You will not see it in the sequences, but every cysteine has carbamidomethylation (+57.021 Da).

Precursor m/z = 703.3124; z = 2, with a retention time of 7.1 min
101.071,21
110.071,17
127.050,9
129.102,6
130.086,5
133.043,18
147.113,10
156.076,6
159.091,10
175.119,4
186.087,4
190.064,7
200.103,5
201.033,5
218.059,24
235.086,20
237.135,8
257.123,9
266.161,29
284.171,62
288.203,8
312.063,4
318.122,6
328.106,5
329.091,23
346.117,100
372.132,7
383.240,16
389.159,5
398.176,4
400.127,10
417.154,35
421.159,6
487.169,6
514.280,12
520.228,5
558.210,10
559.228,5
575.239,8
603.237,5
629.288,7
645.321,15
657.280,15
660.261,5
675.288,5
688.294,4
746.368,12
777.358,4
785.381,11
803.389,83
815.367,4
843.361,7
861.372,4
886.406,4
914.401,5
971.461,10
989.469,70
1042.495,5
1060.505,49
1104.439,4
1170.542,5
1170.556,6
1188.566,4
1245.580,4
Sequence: CGQAWGTMMVHK, 99%
Chemical formula: C59H92N18O16S3; Theoretical neutral mass: 1404.6101 Da; Precursor error: +0.1 ppm; Share of listed intensity explained: 82%; Cleavages seen: 11 of 11; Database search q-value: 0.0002; Neutral mass: 1404.610 Da; Order not shown by the fragments: none
Peak identities: 101.07 is imm Q, 110.07 is imm H, 129.10 is y1-H2O, 130.09 is y1-NH3, 133.04 is a1, 147.11 is y1, 159.09 is imm W, 186.09 is int GQ, 190.06 is a2, 200.10 is int QA, 218.06 is b2, 237.14 is int VH, 257.12 is int GQA, 266.16 is y2-H2O, 284.17 is y2, 318.12 is a3, 328.11 is b3-H2O, 329.09 is b3-NH3, 346.12 is b3, 383.24 is y3, 389.16 is a4, 400.13 is b4-NH3, 417.15 is b4, 421.16 is int GTMM, 514.28 is y4, 575.24 is a5, 603.24 is b5, 645.32 is y5, 660.26 is b6, 746.37 is y6, 785.38 is y7-H2O, 803.39 is y7, 971.46 is y8-H2O, 989.47 is y8, 1042.50 is y9-H2O, 1060.51 is y9, 1104.44 is b10-H2O, 1170.56 is y10-H2O, 1188.57 is y10, 1245.58 is y11

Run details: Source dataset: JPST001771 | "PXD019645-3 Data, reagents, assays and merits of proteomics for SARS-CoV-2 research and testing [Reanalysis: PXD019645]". Conditions of this sample: material: cells. Protease used: trypsin. Spectrometer: Orbitrap Fusion Lumos.